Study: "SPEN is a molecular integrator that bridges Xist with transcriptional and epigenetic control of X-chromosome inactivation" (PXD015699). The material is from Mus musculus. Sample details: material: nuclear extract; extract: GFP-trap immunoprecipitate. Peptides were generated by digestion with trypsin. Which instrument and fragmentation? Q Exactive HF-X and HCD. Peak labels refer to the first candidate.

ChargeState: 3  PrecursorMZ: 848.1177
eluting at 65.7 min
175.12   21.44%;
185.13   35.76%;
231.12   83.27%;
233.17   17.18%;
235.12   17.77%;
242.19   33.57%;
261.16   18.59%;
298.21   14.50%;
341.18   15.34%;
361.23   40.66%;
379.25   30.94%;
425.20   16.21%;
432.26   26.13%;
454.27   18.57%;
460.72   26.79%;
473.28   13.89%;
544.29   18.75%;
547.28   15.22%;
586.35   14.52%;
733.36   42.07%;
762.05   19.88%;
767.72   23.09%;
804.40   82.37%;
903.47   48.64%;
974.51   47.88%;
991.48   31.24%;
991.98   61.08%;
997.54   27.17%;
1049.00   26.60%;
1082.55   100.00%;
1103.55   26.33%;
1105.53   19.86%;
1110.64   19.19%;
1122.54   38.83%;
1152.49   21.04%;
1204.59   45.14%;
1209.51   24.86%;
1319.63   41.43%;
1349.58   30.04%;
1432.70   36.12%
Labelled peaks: [(233.17, "internal-FI-CO"), (235.12, "internal-HP"), (242.19, "b2"), (261.16, "internal-FI"), (361.23, "b3-H2O"), (379.25, "b3"), (432.26, "y3"), (547.28, "y4"), (733.36, "y5"), (767.72, "y20+++"), (804.40, "y6"), (903.47, "y7"), (974.51, "y8"), (997.54, "b9"), (1082.55, "y19++"), (1103.55, "y9"), (1204.59, "y10"), (1319.63, "y11"), (1432.70, "y12")]
Suggested sequence: IKHPSVTSFILDTEAVAWDREK (99%)
Mods: none; Elemental formula: C115H180N30O35; Backbone bonds with an ion: 13 of 21; Taxon: Mus musculus; Neutral mass: 2541.331 Da; Order not fixed by the main ion series: I1-K2, P4-F9, R20-K22